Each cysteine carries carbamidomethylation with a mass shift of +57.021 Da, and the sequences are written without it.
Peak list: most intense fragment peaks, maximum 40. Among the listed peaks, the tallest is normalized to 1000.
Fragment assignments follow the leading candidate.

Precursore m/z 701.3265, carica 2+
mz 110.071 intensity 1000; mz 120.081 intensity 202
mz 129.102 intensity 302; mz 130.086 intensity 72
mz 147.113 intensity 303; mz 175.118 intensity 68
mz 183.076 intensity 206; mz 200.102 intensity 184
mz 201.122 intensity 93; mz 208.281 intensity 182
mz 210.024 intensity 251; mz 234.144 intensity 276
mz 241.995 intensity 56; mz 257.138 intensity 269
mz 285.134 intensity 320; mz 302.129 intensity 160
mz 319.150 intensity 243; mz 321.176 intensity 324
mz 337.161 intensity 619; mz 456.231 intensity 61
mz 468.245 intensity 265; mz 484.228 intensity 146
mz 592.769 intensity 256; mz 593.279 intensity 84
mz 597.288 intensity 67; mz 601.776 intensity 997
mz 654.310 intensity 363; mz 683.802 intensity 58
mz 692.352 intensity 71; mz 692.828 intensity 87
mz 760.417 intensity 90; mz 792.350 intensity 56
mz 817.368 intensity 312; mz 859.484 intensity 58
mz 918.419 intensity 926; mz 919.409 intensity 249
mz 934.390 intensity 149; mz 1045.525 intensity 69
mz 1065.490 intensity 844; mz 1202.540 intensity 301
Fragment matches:
mz,ion
110.071,imm H
120.081,imm F
129.102,y1-H2O+
130.086,y1-NH3+
147.113,y1+
183.076,b2-NH3+
200.102,b2+
234.144,y2+
257.138,internal HF-CO
285.134,internal HF
319.150,b3-H2O+
321.176,y3+
337.161,b3+
456.231,a4+
468.245,y4+
484.228,b4+
592.769,y10-H2O++
597.288,y5+
601.776,y10++
654.310,y6+
817.368,y7+
918.419,y8+
1065.490,y9+
1202.540,y10+
Suggested sequence: AQHFTYGEFSSK, very strong
Backbone bonds with an ion: 10 of 11
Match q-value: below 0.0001
Source protein: Phosphoserine aminotransferase (serC, A0A9R0P6B8)
Residues: 97-108
Taxon: Amycolatopsis mediterranei
Order not shown by the fragments: A1-Q2

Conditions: Organism: Amycolatopsis mediterranei S699. The sample: material: cells. Protease used: trypsin. The measurements were made on Q Exactive.